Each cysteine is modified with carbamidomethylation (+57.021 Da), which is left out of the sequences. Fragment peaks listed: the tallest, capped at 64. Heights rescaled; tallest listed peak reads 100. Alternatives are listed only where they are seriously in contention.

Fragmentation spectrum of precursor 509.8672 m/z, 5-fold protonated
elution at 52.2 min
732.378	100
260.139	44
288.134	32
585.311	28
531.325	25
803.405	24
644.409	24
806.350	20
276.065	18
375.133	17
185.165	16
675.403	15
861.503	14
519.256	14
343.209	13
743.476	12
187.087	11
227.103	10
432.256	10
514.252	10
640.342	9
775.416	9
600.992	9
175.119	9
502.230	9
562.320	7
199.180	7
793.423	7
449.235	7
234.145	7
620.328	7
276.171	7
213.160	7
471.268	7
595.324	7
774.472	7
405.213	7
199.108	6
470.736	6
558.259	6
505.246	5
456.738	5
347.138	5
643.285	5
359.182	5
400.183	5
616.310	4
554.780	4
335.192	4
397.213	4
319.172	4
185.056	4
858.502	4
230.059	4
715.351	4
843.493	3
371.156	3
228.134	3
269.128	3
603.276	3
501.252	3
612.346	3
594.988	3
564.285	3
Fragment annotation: 234.145 is y2; 335.192 is y3; 449.235 is y4; 562.320 is y5; 675.403 is y6; 774.472 is y7; 861.503 is y8; 600.992 is y16+++; 276.171 is b2; 405.213 is b3; 519.256 is b4; 616.310 is b5; 843.493 is y8-H2O; 502.230 is b4-NH3
Candidates:
- FKENPEPDRASIYHSVIINTSK	very strong, 99%
Modifications: none
Monoisotopic mass: 2544.2973 Da
Share of listed intensity explained: 16%
Backbone bonds with an ion: 12 of 21
Residues the ladder does not order: F1-K2, P7-H14, S21-K22

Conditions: organism=Dicentrarchus labrax. Sample conditions: material: liver; time: 85 days of feeding. The protease used was trypsin. Measurements were performed with Q Exactive as the instrument.